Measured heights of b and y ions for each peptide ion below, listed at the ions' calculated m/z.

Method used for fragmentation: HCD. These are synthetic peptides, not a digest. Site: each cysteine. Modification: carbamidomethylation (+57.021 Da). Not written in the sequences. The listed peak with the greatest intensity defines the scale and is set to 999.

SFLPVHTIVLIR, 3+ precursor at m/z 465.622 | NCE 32
175.12 = 136 y1
235.11 = 681 b2
288.20 = 45 y2
401.29 = 91 y3
426.28 = 999 y7++
475.81 = 114 y8++
500.36 = 250 y4
524.34 = 772 y9++
580.88 = 454 y10++
613.44 = 272 y5
714.49 = 636 y6
851.55 = 409 y7
950.61 = 136 y8
1047.67 = 45 y9

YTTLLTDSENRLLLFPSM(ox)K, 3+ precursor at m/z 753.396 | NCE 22
265.12 = 320 b2
366.17 = 80 b3
478.23 = 160 y4
479.25 = 140 b4
592.33 = 100 b5
617.85 = 40 y10++
625.30 = 130 y5
647.82 = 70 b11++
682.37 = 20 y11++
693.38 = 30 b6
704.36 = 70 b12++
725.89 = 140 y12++
738.39 = 140 y6
760.90 = 80 b13++
783.40 = 260 y13++
817.44 = 50 b14++
833.93 = 999 y14++
851.47 = 40 y7
890.47 = 919 y15++
890.98 = 799 b15++
947.01 = 320 y16++
997.53 = 929 y17++
1048.06 = 140 y18++

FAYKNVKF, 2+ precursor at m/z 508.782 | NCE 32
166.09 = 569 y1
219.11 = 899 b2
294.18 = 450 y2
318.20 = 20 y5++
382.18 = 110 b3
393.25 = 80 y3
399.73 = 330 y6++
426.24 = 150 b7++
435.25 = 739 y7++
507.29 = 320 y4
510.27 = 100 b4
624.31 = 430 b5
635.39 = 480 y5
723.38 = 659 b6
798.45 = 999 y6
851.48 = 80 b7
869.49 = 609 y7

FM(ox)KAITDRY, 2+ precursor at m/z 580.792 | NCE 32
182.08 = 50 y1
295.11 = 190 b2
338.18 = 190 y2
423.21 = 50 b3
433.74 = 260 y7++
453.21 = 50 y3
490.26 = 40 b8++
494.24 = 70 b4
507.26 = 200 y8++
554.26 = 320 y4
607.33 = 30 b5
667.34 = 529 y5
738.38 = 989 y6
866.47 = 999 y7
1013.51 = 20 y8

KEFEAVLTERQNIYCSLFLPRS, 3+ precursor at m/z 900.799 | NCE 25
258.14 = 263 b2
359.20 = 315 y3
405.21 = 158 b3
472.29 = 158 y4
534.26 = 263 b4
602.32 = 210 b10++
605.29 = 210 b5
619.36 = 368 y5
704.36 = 368 b6
723.37 = 158 b12++
779.91 = 420 b13++
819.47 = 263 y7
827.43 = 210 y13++
861.45 = 263 b14++
891.95 = 893 y14++
942.48 = 788 y15++
979.50 = 210 y8
999.02 = 893 y16++
1048.55 = 736 y17++
1084.07 = 841 y18++
1142.57 = 315 y9
1148.59 = 473 y19++
1171.60 = 158 b19++
1222.13 = 999 y20++
1286.65 = 736 y21++

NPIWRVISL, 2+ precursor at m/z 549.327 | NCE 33
132.10 = 160 y1
212.10 = 80 b2
219.13 = 400 y2
325.19 = 180 b3
334.19 = 50 b5++
383.72 = 40 b6++
483.78 = 10 b8++
492.31 = 120 y8++
587.39 = 160 y5
667.37 = 50 b5
766.44 = 100 b6
773.47 = 999 y6
879.52 = 90 b7
886.55 = 360 y7
966.55 = 30 b8
983.60 = 50 y8

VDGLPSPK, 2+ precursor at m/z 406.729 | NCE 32
147.11 = 120 y1
214.63 = 10 y4++
215.10 = 280 b2
244.17 = 999 y2
272.12 = 300 b3
331.20 = 130 y3
428.25 = 769 y4
541.33 = 50 y5
598.36 = 519 y6
713.38 = 699 y7